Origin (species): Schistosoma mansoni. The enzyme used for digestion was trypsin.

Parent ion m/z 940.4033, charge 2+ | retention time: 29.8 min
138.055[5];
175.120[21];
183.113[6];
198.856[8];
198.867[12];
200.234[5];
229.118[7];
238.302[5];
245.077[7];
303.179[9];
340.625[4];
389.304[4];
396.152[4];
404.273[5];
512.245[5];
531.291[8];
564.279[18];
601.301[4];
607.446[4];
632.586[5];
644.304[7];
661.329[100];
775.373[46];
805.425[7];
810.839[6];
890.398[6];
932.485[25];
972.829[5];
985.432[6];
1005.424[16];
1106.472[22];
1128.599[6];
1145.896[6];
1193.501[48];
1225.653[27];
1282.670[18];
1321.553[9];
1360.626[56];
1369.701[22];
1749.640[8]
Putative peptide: IDESNQSTDDNPPYER
ID confidence: 0.99
Molecular formula: C76H114N22O34
Monoisotopic mass: 1878.7868 Da
Bond coverage: 10 of 15
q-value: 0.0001
Measured neutral mass: 1878.792 Da
Matched peaks:
138.055[5] ?;
175.120[21] y1;
183.113[6] ?;
198.856[8] ?;
198.867[12] ?;
200.234[5] ?;
229.118[7] b2;
238.302[5] ?;
245.077[7] int(DE);
303.179[9] ?;
340.625[4] ?;
389.304[4] ?;
396.152[4] ?;
404.273[5] ?;
512.245[5] ?;
531.291[8] ?;
564.279[18] y4;
601.301[4] ?;
607.446[4] ?;
632.586[5] ?;
644.304[7] y5-NH3;
661.329[100] y5;
775.373[46] y6;
805.425[7] ?;
810.839[6] ?;
890.398[6] y7;
932.485[25] ?;
972.829[5] ?;
985.432[6] ?;
1005.424[16] y8;
1106.472[22] y9;
1128.599[6] ?;
1145.896[6] ?;
1193.501[48] y10;
1225.653[27] ?;
1282.670[18] ?;
1321.553[9] y11;
1360.626[56] ?;
1369.701[22] ?;
1749.640[8] ?